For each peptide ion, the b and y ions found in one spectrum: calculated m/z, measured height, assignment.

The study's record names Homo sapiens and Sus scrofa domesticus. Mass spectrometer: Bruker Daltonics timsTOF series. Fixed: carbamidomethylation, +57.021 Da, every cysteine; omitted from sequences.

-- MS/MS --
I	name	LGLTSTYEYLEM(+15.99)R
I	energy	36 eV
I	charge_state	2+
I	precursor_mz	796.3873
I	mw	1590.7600
MZ;Rel. Int.;label
284.20;0.46;b3
322.15;0.52;y2
385.24;0.58;b4
451.20;0.70;y3
564.28;0.75;y4
573.32;0.73;b6
727.34;0.62;y5
736.39;0.61;b7
856.39;0.40;y6
1019.45;1.00;y7
1028.49;0.41;b9
1120.50;0.52;y8
1141.58;0.20;b10
1207.53;0.60;y9
1308.58;0.29;y10

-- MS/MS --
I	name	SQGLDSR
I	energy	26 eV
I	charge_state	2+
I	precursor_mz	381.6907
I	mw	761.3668
MZ;Rel. Int.;label
262.15;0.45;y2
273.12;0.20;b3
377.18;0.15;y3
386.20;0.28;b4
490.26;0.56;y4
547.28;1.00;y5
675.34;0.24;y6

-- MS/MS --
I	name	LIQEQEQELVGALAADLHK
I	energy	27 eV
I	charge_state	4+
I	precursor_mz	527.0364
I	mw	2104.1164
MZ;Rel. Int.;label
292.16;0.50;y5++
355.23;0.34;b3
397.26;0.32;y3
419.74;1.00;y8++
484.28;0.32;b4
512.28;0.39;y4
583.32;0.49;y5
612.34;0.27;b5
618.85;0.05;y12++
654.36;0.50;y6
767.44;0.31;y7
869.44;0.34;b7
895.50;0.30;y9
998.48;0.27;b8

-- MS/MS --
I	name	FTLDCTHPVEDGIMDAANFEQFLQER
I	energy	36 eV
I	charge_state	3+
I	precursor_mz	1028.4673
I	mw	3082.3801
MZ;Rel. Int.;label
304.16;1.00;y2
432.22;0.46;y3
477.23;0.41;b4
545.30;0.49;y4
605.80;0.71;y9++
637.27;0.22;b5
692.37;0.41;y5
820.43;0.48;y6
866.37;0.94;b15++
901.89;0.40;b16++
937.41;0.62;b17++
949.47;0.25;y7
1067.96;0.74;b19++
1071.49;0.41;b9
1096.54;0.44;y8
1105.02;0.86;y19++
1132.49;0.59;b20++
1196.51;0.51;b21++
1210.59;0.50;y9
1281.62;0.55;y10
1326.59;0.68;b23++
1372.58;0.38;b12

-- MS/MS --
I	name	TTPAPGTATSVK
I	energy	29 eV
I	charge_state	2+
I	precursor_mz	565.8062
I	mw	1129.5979
MZ;Rel. Int.;label
434.26;0.62;y4
505.30;0.10;y5
606.35;0.52;y6
663.37;0.43;y7
760.42;0.85;y8
831.46;0.52;y9
928.51;1.00;y10

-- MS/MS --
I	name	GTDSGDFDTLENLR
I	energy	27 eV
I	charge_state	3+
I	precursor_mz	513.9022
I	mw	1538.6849
MZ;Rel. Int.;label
288.20;0.24;y2
402.25;0.42;y3
531.29;1.00;y4
533.18;0.19;b6
644.37;0.31;y5
680.25;0.11;b7
745.42;0.37;y6
795.28;0.16;b8
860.45;0.24;y7
896.33;0.17;b9
1007.52;0.08;y8
1009.41;0.35;b10
1179.56;0.17;y10

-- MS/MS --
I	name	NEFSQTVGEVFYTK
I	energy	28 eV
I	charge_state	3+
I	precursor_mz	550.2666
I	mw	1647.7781
MZ;Rel. Int.;label
244.09;0.75;b2
391.16;0.72;b3
411.22;0.50;y3
478.19;0.67;b4
558.29;0.50;y4
606.25;0.80;b5
657.36;0.58;y5
703.35;0.25;y12++
707.30;0.50;b6
786.40;0.45;y6
843.42;1.00;y7
942.49;0.52;y8
1043.54;0.48;y9

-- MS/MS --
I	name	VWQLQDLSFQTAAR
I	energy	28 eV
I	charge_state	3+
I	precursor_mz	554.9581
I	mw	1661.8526
MZ;Rel. Int.;label
286.15;0.56;b2
414.21;0.56;b3
418.24;0.61;y4
447.25;0.69;y8++
527.30;0.47;b4
546.30;0.73;y5
568.79;1.00;y10++
655.36;0.42;b5
693.37;0.56;y6
770.38;0.28;b6
780.40;0.75;y7
782.40;0.79;y13++
893.48;0.76;y8
1008.51;0.55;y9
1377.71;0.49;y12

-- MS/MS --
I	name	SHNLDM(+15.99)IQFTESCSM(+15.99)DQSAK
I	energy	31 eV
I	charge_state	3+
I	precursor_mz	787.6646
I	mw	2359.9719
MZ;Rel. Int.;label
305.18;0.39;y3
478.22;0.91;b8++
548.27;0.67;y5
551.75;1.00;b9++
579.72;0.38;y10++
602.28;0.82;b10++
630.25;0.69;y11++
666.80;0.88;b11++
695.30;0.38;y6
703.78;0.67;y12++
710.31;0.62;b12++
714.29;0.74;b6
782.33;0.75;y7
827.37;0.18;b7
833.85;0.63;b14++
907.36;0.67;b15++
942.37;0.52;y8
955.43;0.35;b8
1028.91;0.42;b17++
1029.40;0.42;y9
1068.95;0.72;y18++
1072.42;0.41;b18++
1102.50;0.08;b9
1158.44;0.73;y10
1203.55;0.73;b10
1647.70;0.08;y14

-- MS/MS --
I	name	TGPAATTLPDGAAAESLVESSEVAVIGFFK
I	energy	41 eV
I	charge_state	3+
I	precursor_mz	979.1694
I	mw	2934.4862
MZ;Rel. Int.;label
294.18;0.71;y2
398.20;0.70;b5
441.25;0.79;y3
498.27;0.71;y4
499.25;0.41;b6
600.30;0.10;b7
611.36;0.53;y5
706.38;0.58;y13++
710.42;0.22;y6
713.38;1.00;b8
781.46;0.73;y7
810.44;0.32;b9
880.53;0.44;y8
925.46;0.36;b10
1009.57;0.75;y9
1053.52;0.67;b12
1096.60;0.43;y10
1183.64;0.41;y11
1312.68;0.42;y12
1411.75;0.55;y13